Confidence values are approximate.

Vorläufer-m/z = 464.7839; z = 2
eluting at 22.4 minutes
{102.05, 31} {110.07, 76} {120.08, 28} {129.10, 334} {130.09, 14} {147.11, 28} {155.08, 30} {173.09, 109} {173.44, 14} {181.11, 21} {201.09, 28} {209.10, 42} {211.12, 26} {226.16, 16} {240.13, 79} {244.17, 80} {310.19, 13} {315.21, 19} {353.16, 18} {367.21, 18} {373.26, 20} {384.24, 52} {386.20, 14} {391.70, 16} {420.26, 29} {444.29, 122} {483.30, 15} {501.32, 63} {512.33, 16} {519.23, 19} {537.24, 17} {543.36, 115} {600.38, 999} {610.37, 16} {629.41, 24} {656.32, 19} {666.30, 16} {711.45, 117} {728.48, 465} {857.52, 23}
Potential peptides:
* AEKGVARVV [0.99]
Monoisotopic mass: 927.5502 Da; Bonds covered: 6 of 8; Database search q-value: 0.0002; From protein: ETS-related transcription factor Elf-2 (ELF2, Q15723); Protein positions: 351-359; Species: Homo sapiens; Residues the ladder does not order: R7-V9
Peaks accounted for:
102.05 → imm E
173.09 → a2
201.09 → b2
373.26 → y3
384.24 → int GVAR
386.20 → b4
420.26 → y8-H2O 2+
444.29 → y4
543.36 → y5
600.38 → y6
711.45 → y7-NH3
728.48 → y7
857.52 → y8

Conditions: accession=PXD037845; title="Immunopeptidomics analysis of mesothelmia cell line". The origin of the sample is Homo sapiens. The peptides were measured without protease digestion. Instrument | Orbitrap Fusion.